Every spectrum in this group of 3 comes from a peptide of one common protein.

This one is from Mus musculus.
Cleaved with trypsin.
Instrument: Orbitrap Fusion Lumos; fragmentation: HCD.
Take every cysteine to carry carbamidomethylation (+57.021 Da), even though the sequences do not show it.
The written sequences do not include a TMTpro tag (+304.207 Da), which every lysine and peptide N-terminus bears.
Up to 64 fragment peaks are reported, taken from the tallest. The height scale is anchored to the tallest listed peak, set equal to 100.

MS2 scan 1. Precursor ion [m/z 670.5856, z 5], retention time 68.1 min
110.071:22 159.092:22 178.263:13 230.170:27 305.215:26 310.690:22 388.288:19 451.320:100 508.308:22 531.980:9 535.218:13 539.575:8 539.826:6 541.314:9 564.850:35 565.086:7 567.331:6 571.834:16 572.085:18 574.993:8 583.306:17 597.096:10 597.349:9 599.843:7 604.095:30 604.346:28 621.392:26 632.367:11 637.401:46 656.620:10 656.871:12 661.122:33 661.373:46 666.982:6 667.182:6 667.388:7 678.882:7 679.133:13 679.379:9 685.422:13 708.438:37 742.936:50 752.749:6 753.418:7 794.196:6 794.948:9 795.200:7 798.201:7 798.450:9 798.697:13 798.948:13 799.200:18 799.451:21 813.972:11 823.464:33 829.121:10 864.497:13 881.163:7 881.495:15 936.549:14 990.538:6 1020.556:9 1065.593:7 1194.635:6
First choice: YDKLLQDHTKEELDAWK (0.99)
Marked peaks:
110.071 22 imm H
159.092 22 imm W
178.263 13 unassigned
230.170 27 unassigned
305.215 26 whole tag
310.690 22 y2-17^2
388.288 19 unassigned
451.320 100 y1
508.308 22 b3^2
531.980 9 unassigned
535.218 13 unassigned
539.575 8 unassigned
539.826 6 unassigned
541.314 9 b8^3
564.850 35 b4^2
565.086 7 unassigned
567.331 6 unassigned
571.834 16 unassigned
572.085 18 unassigned
574.993 8 b9^3
583.306 17 b2
597.096 10 unassigned
597.349 9 unassigned
599.843 7 unassigned
604.095 30 unassigned
604.346 28 unassigned
621.392 26 b5^2
632.367 11 unassigned
637.401 46 y2
656.620 10 unassigned
656.871 12 unassigned
661.122 33 unassigned
661.373 46 unassigned
666.982 6 parent-18^5
667.182 6 parent-17^5
667.388 7 parent-17^5 isotope
678.882 7 unassigned
679.133 13 unassigned
679.379 9 unassigned
685.422 13 b6^2
708.438 37 y3
742.936 50 b7^2
752.749 6 unassigned
753.418 7 unassigned
794.196 6 unassigned
794.948 9 unassigned
795.200 7 unassigned
798.201 7 unassigned
798.450 9 unassigned
798.697 13 unassigned
798.948 13 unassigned
799.200 18 unassigned
799.451 21 unassigned
813.972 11 y8^2
823.464 33 y4
829.121 10 unassigned
864.497 13 y9^2
881.163 7 b14^3
881.495 15 b14^3 isotope
936.549 14 y5
990.538 6 y11^2
1020.556 9 unassigned
1065.593 7 y6
1194.635 6 y7

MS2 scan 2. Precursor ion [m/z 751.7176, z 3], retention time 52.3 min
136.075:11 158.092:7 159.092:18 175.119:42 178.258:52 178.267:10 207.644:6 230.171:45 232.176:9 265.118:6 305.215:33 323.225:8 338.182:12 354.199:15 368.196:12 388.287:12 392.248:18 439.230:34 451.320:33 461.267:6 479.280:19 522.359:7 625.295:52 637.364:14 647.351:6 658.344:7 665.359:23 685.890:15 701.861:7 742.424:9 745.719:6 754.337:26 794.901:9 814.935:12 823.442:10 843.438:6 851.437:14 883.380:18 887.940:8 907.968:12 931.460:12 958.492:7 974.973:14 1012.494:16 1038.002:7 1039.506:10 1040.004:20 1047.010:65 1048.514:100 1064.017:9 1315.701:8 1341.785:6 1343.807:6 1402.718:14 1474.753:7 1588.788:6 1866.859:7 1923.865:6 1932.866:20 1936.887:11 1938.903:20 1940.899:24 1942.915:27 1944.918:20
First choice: SSWWSKEEGETYR (0.99)
Marked peaks:
136.075 11 imm Y
158.092 7 y1-17
159.092 18 imm W
175.119 42 y1
178.258 52 unassigned
178.267 10 unassigned
207.644 6 unassigned
230.171 45 unassigned
232.176 9 unassigned
265.118 6 int(TY)
305.215 33 whole tag
323.225 8 unassigned
338.182 12 y2
354.199 15 unassigned
368.196 12 unassigned
388.287 12 unassigned
392.248 18 b1
439.230 34 y3
451.320 33 unassigned
461.267 6 b2-18
479.280 19 b2
522.359 7 unassigned
625.295 52 y5
637.364 14 a3
647.351 6 b3-18
658.344 7 y8^2
665.359 23 b3
685.890 15 b6^2
701.861 7 y9^2
742.424 9 unassigned
745.719 6 parent-18^3
754.337 26 y6
794.901 9 y10^2
814.935 12 b8^2
823.442 10 a4
843.438 6 b9^2
851.437 14 b4
883.380 18 y7
887.940 8 y11^2
907.968 12 b10^2
931.460 12 y12^2
958.492 7 b11^2
974.973 14 unassigned
1012.494 16 unassigned
1038.002 7 unassigned
1039.506 10 unassigned
1040.004 20 unassigned
1047.010 65 unassigned
1048.514 100 unassigned
1064.017 9 unassigned
1315.701 8 unassigned
1341.785 6 unassigned
1343.807 6 unassigned
1402.718 14 y9
1474.753 7 unassigned
1588.788 6 y10
1866.859 7 unassigned
1923.865 6 unassigned
1932.866 20 unassigned
1936.887 11 unassigned
1938.903 20 unassigned
1940.899 24 unassigned
1942.915 27 unassigned
1944.918 20 unassigned

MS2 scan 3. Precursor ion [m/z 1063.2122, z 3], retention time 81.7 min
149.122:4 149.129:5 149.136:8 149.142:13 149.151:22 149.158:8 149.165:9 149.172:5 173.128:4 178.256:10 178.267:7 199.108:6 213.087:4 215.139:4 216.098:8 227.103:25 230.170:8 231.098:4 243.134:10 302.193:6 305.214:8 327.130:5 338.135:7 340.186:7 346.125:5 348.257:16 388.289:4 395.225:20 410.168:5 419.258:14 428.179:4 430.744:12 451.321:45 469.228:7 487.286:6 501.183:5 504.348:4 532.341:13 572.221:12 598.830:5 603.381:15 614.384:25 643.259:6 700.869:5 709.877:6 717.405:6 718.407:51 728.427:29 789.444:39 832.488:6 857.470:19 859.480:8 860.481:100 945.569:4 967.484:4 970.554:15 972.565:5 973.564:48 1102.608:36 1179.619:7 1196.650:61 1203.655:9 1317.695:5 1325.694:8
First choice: NLADAAIETNTEDSLEPELENYK (0.99)
Marked peaks:
149.122 4 unassigned
149.129 5 unassigned
149.136 8 unassigned
149.142 13 unassigned
149.151 22 unassigned
149.158 8 unassigned
149.165 9 unassigned
149.172 5 unassigned
173.128 4 unassigned
178.256 10 unassigned
178.267 7 unassigned
199.108 6 int(EP-28)
213.087 4 int(ET-18)
215.139 4 int(IE-28)
216.098 8 int(TN)
227.103 25 int(EP)
230.170 8 unassigned
231.098 4 int(ET)
243.134 10 int(IE)
302.193 6 unassigned
305.214 8 whole tag
327.130 5 unassigned
338.135 7 unassigned
340.186 7 int(LEP)
346.125 5 int(TED)
348.257 16 unassigned
388.289 4 unassigned
395.225 20 unassigned
410.168 5 unassigned
419.258 14 b1
428.179 4 unassigned
430.744 12 unassigned
451.321 45 y1
469.228 7 int(LEPE)
487.286 6 unassigned
501.183 5 unassigned
504.348 4 a2
532.341 13 b2
572.221 12 unassigned
598.830 5 y7^2
603.381 15 b3
614.384 25 y2
643.259 6 unassigned
700.869 5 unassigned
709.877 6 unassigned
717.405 6 unassigned
718.407 51 b4
728.427 29 y3
789.444 39 b5
832.488 6 a6
857.470 19 y4
859.480 8 unassigned
860.481 100 b6
945.569 4 a7
967.484 4 unassigned
970.554 15 y5
972.565 5 unassigned
973.564 48 b7
1102.608 36 b8
1179.619 7 y7-17
1196.650 61 y7
1203.655 9 b9
1317.695 5 b10
1325.694 8 y8

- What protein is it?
  von Willebrand factor A domain-containing protein 8 (Vwa8, Q8CC88).